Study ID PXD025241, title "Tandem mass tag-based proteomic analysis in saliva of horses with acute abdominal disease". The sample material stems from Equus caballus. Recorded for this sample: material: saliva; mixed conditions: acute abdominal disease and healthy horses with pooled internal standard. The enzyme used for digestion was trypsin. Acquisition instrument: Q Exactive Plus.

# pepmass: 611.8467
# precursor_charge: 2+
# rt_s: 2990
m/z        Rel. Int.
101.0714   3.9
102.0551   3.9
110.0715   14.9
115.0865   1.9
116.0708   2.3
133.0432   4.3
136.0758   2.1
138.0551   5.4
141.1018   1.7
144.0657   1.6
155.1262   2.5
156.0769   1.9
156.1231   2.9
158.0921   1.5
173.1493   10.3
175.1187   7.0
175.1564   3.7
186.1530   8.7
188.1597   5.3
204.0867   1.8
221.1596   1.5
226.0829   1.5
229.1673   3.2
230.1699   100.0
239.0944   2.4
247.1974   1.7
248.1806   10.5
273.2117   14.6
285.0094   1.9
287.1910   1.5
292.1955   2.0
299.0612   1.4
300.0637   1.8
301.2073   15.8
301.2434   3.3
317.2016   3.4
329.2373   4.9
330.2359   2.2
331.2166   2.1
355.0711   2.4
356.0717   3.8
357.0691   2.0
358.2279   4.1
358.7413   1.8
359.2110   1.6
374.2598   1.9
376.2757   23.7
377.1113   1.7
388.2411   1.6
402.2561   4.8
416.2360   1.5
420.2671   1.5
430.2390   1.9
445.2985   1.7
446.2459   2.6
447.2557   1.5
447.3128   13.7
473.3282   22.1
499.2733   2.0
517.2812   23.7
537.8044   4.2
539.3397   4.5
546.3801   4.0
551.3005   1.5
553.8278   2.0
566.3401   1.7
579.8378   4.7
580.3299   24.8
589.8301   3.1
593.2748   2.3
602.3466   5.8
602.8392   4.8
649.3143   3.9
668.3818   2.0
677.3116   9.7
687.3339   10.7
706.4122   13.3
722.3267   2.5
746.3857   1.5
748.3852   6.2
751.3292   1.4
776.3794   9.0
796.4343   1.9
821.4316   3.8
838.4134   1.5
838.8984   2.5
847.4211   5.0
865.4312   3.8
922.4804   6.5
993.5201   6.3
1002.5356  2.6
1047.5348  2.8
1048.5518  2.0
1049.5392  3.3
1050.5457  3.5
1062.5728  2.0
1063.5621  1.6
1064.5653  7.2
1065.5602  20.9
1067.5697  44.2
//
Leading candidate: [+229.1629]-ATDC[+57.0215]VAK[+229.1629] (confidence 99%)
Modifications: a TMT 6/10/11-plex tag on the N-terminus, carbamidomethylation on C4 and a TMT 6/10/11-plex tag on K7 | Chemical formula: C46[13C]8H93N11[15N]2O16S | Calculated mass: 1221.6793 Da | Intensity explained: 43% | Bond coverage: 6 of 6 | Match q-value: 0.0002 | Source protein: Alpha-2-HS-glycoprotein (AHSG, A0A5F5Q0V8) | Position in protein: 204-210 | Protein's organism: Equus caballus | Observed mass: 1221.679 Da | Peptide ends: one end was not made by the enzyme | Order not shown by the fragments: none
Fragment annotation: imm C(cam) at 133.0432, tag ion at 230.1699, a1 at 273.2117, b1 at 301.2073, a2 at 374.2598, y1 at 376.2757, internal-TDC[+57.0215] at 377.1113, b2 at 402.2561, y2 at 447.3128, b3-H2O at 499.2733, b3 at 517.2812, y3 at 546.3801, precursor-H2O++ at 602.8392, a4 at 649.3143, b4 at 677.3116, y4 at 706.4122, a5 at 748.3852, b5 at 776.3794, y5 at 821.4316, b6 at 847.4211, y6 at 922.4804